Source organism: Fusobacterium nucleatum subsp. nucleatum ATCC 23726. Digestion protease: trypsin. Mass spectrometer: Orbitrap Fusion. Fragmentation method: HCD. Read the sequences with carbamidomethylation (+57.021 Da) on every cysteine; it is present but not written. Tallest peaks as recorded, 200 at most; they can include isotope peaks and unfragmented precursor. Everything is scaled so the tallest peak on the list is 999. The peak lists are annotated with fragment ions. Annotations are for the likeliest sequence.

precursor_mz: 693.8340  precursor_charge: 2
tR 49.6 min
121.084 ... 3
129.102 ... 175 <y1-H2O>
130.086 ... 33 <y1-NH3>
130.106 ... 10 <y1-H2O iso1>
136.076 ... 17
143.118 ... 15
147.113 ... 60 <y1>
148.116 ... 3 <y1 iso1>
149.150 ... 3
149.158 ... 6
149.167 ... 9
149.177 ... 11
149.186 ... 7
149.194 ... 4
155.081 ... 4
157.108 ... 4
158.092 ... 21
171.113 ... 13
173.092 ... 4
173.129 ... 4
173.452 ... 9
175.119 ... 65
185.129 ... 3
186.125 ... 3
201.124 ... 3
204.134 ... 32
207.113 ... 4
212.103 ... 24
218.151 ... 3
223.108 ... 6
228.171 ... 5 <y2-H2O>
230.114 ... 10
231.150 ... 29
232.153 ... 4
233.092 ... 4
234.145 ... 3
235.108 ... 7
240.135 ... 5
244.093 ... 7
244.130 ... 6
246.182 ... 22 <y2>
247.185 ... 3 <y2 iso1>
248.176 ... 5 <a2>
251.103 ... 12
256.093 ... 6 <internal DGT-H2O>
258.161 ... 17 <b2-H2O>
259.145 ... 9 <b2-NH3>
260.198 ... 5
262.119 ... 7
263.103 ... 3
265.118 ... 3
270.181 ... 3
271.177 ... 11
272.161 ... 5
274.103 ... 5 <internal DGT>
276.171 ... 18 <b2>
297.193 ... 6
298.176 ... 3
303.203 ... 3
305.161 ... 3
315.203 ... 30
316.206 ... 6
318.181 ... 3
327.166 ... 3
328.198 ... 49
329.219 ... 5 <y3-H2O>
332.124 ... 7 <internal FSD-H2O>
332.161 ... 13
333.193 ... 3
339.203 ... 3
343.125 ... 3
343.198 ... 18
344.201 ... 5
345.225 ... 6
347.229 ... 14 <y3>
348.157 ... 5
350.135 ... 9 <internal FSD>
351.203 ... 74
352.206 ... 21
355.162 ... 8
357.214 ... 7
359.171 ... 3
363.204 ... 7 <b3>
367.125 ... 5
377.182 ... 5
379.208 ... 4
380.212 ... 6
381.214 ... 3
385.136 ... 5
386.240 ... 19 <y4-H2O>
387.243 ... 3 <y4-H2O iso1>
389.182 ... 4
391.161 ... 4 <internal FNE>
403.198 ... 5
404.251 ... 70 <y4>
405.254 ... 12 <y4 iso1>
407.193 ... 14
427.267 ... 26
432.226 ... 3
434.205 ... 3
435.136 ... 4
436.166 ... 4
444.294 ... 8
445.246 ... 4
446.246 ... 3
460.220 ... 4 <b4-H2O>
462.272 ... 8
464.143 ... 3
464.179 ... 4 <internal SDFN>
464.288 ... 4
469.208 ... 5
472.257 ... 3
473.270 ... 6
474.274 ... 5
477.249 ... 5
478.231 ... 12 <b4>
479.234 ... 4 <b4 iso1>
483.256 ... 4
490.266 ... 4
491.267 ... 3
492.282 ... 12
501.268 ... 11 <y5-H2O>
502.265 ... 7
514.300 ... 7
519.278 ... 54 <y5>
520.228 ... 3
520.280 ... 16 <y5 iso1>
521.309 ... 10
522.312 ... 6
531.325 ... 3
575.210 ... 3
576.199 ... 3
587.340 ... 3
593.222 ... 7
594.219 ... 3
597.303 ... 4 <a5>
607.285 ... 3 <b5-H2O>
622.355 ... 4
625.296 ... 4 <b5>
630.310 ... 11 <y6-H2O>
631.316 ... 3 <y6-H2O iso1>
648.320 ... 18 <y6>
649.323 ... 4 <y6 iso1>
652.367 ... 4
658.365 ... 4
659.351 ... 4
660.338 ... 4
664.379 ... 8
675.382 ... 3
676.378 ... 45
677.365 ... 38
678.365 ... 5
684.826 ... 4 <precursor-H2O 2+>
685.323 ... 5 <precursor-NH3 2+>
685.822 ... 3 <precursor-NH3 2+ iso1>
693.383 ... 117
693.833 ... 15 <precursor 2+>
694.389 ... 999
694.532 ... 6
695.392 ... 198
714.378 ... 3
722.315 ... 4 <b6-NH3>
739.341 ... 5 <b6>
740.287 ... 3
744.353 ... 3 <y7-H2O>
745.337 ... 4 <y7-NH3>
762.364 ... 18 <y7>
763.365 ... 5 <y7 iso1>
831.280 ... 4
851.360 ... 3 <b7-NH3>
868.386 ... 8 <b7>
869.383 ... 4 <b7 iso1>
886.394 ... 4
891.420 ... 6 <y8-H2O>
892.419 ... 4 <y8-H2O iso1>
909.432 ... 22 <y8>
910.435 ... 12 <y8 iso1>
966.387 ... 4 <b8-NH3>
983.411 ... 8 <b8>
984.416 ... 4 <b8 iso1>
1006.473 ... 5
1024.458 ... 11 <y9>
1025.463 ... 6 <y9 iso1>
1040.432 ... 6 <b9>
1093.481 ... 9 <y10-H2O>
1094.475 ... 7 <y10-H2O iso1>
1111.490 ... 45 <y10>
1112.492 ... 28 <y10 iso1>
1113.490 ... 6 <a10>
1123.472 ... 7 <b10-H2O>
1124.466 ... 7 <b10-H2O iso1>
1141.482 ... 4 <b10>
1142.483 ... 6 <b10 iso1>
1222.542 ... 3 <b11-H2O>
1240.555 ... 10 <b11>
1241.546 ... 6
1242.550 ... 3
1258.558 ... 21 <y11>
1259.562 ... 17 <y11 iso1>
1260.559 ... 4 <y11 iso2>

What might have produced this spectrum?
KFSDFNEDGTVK
Confidence: 99%

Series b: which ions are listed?
b2, b3, b4, b5, b6, b7, b8, b9, b10 and b11.

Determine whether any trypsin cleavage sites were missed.
n = 1; after K1.

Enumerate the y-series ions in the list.
y1, y2, y3, y4, y5, y6, y7, y8, y9, y10 and y11.

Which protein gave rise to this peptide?
Beta-eliminating lyase (tnaA, D5RF17), residues 341 to 352.